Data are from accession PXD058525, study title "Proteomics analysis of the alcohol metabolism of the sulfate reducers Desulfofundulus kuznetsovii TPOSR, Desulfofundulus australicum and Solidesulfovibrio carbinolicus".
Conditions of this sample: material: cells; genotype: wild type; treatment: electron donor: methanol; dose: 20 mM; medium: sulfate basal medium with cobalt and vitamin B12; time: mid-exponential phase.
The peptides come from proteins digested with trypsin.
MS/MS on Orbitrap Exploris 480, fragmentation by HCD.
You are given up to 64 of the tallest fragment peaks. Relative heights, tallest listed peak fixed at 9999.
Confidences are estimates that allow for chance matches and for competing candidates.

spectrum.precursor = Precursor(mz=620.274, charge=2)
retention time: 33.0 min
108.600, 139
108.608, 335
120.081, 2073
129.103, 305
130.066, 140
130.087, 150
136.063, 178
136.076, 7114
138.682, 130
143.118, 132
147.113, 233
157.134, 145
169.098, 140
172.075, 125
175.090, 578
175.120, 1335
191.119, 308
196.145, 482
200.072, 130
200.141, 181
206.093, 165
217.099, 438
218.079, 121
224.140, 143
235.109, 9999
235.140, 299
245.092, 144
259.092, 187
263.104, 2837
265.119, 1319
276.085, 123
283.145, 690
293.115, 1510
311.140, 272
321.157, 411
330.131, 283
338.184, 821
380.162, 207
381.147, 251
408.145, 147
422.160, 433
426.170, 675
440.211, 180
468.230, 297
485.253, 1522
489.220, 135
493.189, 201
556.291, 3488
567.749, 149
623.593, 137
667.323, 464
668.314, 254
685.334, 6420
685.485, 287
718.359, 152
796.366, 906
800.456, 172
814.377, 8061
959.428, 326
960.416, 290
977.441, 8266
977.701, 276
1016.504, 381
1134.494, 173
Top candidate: DFYEEAFYR (prob. 99%)
Modifications: none; Molecular formula: C59H74N12O18; Intensity explained: 88%; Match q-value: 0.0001; From protein: nitrite reductase (cytochrome; ammonia-forming) (C3Y92_17155, A0A4P6HQ15); Neutral mass: 1238.533 Da; Residues whose order the peaks leave open: D1-F2
Marked peaks:
175.120,y1+
338.184,y2+
485.253,y3+
556.291,y4+
685.334,y5+
814.377,y6+
977.441,y7+
489.220,y7++
263.104,b2+
426.170,b3+
321.157,y2-NH3+
468.230,y3-NH3+
667.323,y5-H2O+
796.366,y6-H2O+
959.428,y7-H2O+
960.416,y7-NH3+
245.092,b2-H2O+
235.109,a2+
259.092,int. EE
265.119,int. YE-CO
283.145,int. FY-CO
293.115,int. YE
311.140,int. FY
330.131,int. EEA
422.160,int. YEE
120.081,immonium F
136.076,immonium Y